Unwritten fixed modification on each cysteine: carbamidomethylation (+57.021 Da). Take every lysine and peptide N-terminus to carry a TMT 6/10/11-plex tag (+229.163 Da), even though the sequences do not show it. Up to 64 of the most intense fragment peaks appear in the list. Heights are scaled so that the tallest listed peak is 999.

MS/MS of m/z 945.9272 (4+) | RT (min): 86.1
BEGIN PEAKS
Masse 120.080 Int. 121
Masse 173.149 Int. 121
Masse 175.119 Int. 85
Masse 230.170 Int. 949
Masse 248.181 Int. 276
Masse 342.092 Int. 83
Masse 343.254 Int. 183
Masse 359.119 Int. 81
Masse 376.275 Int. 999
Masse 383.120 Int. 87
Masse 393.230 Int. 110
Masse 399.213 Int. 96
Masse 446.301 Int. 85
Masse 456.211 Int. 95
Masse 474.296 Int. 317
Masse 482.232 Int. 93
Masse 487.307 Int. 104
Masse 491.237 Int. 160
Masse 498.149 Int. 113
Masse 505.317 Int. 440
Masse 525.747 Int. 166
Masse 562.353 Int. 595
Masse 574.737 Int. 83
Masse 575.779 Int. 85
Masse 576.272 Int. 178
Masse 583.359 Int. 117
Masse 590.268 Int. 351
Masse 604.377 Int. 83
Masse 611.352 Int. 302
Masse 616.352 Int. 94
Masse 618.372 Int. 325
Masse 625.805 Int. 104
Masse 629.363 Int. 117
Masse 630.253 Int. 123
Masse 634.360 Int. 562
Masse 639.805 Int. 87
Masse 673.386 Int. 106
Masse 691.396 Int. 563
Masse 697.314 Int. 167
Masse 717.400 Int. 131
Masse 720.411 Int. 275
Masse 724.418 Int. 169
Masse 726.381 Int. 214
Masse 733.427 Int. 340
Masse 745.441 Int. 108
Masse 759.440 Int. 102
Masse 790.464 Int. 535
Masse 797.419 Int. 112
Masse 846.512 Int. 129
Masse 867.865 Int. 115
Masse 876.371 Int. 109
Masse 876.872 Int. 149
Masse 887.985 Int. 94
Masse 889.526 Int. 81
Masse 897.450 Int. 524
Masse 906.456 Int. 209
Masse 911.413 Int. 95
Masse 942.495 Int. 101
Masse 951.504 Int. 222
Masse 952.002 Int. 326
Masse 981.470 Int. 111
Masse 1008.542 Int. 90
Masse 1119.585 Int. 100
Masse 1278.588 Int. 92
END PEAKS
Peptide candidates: {"YLVDGTKPNAGS(ph)EEIS(ph)S(ph)EDDELVEEK": "80%"}
Ions assigned:
BEGIN PEAKS
Masse 120.080 Int. 121 = unassigned
Masse 173.149 Int. 121 = unassigned
Masse 175.119 Int. 85 = unassigned
Masse 230.170 Int. 949 = cleaved tag
Masse 248.181 Int. 276 = unassigned
Masse 342.092 Int. 83 = unassigned
Masse 343.254 Int. 183 = unassigned
Masse 359.119 Int. 81 = unassigned
Masse 376.275 Int. 999 = y1
Masse 383.120 Int. 87 = unassigned
Masse 393.230 Int. 110 = b1
Masse 399.213 Int. 96 = unassigned
Masse 446.301 Int. 85 = unassigned
Masse 456.211 Int. 95 = unassigned
Masse 474.296 Int. 317 = unassigned
Masse 482.232 Int. 93 = unassigned
Masse 487.307 Int. 104 = y2-H2O
Masse 491.237 Int. 160 = unassigned
Masse 498.149 Int. 113 = unassigned
Masse 505.317 Int. 440 = y2
Masse 525.747 Int. 166 = unassigned
Masse 562.353 Int. 595 = unassigned
Masse 574.737 Int. 83 = unassigned
Masse 575.779 Int. 85 = unassigned
Masse 576.272 Int. 178 = unassigned
Masse 583.359 Int. 117 = unassigned
Masse 590.268 Int. 351 = unassigned
Masse 604.377 Int. 83 = unassigned
Masse 611.352 Int. 302 = unassigned
Masse 616.352 Int. 94 = y3-H2O
Masse 618.372 Int. 325 = b7²⁺
Masse 625.805 Int. 104 = unassigned
Masse 629.363 Int. 117 = unassigned
Masse 630.253 Int. 123 = unassigned
Masse 634.360 Int. 562 = y3
Masse 639.805 Int. 87 = unassigned
Masse 673.386 Int. 106 = unassigned
Masse 691.396 Int. 563 = unassigned
Masse 697.314 Int. 167 = unassigned
Masse 717.400 Int. 131 = unassigned
Masse 720.411 Int. 275 = b4
Masse 724.418 Int. 169 = unassigned
Masse 726.381 Int. 214 = unassigned
Masse 733.427 Int. 340 = y4
Masse 745.441 Int. 108 = unassigned
Masse 759.440 Int. 102 = b10²⁺
Masse 790.464 Int. 535 = unassigned
Masse 797.419 Int. 112 = unassigned
Masse 846.512 Int. 129 = y5
Masse 867.865 Int. 115 = unassigned
Masse 876.371 Int. 109 = unassigned
Masse 876.872 Int. 149 = unassigned
Masse 887.985 Int. 94 = unassigned
Masse 889.526 Int. 81 = unassigned
Masse 897.450 Int. 524 = unassigned
Masse 906.456 Int. 209 = unassigned
Masse 911.413 Int. 95 = unassigned
Masse 942.495 Int. 101 = unassigned
Masse 951.504 Int. 222 = b14-H3PO4²⁺
Masse 952.002 Int. 326 = b14-H3PO4²⁺+i
Masse 981.470 Int. 111 = unassigned
Masse 1008.542 Int. 90 = unassigned
Masse 1119.585 Int. 100 = unassigned
Masse 1278.588 Int. 92 = unassigned
END PEAKS

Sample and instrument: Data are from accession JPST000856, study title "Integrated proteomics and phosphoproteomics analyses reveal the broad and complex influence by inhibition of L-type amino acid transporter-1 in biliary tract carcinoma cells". Taxon: Homo sapiens. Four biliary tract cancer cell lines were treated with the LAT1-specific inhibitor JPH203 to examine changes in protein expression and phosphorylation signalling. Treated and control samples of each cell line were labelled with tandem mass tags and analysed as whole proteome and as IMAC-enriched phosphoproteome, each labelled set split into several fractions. Protease: trypsin. The measurements were made on Q Exactive.